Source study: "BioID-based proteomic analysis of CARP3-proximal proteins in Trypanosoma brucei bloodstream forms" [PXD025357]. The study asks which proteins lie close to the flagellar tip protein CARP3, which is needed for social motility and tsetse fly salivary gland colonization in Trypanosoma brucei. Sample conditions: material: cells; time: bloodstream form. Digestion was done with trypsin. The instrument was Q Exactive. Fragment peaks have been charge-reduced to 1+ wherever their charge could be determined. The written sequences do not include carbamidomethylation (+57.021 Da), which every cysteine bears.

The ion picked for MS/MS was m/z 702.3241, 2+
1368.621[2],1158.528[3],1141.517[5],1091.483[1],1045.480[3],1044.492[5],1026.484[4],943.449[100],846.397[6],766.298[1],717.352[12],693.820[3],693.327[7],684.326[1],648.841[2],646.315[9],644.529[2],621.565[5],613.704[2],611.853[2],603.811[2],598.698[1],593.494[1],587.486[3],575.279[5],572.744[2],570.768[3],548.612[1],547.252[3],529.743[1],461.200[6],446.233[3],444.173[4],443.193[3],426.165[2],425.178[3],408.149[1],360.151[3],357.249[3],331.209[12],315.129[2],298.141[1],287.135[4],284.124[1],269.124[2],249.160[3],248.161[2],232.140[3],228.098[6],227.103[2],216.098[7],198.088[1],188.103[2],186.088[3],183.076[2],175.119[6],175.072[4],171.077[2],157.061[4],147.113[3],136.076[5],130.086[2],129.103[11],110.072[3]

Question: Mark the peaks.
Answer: 175.119: y1, 232.140: y2, 331.209: y3, 446.233: y4, 575.279: y5, 646.315: y6, 717.352: y7, 846.397: y8, 943.449: y9, 1044.492: y10, 1158.528: y11, 175.072: b2, 360.151: b4, 461.200: b5, 1026.484: y10-H2O, 1141.517: y11-NH3, 570.768: y11-H2O^2+, 157.061: b2-H2O, 228.098: b3-H2O, 443.193: b5-H2O, 444.173: b5-NH3, 186.088: AN internal, 188.103: NT-CO internal, 198.088: NT-H2O internal, 216.098: NT internal, 227.103: PE internal, 269.124: ANT-H2O internal, 287.135: ANT internal, 298.141: PEA internal

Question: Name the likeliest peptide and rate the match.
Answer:
1. SSANTPEAAEDVGR [99%]

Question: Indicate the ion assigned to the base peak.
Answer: You are looking at y9 at m/z 943.449, which corresponds to the last 9 residues (PEAAEDVGR), charge 1+.

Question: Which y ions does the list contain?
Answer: y1, y2, y3, y4, y5, y6, y7, y8, y9, y10 and y11.

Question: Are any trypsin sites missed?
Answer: No site was missed.

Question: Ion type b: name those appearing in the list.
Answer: b2, b4 and b5.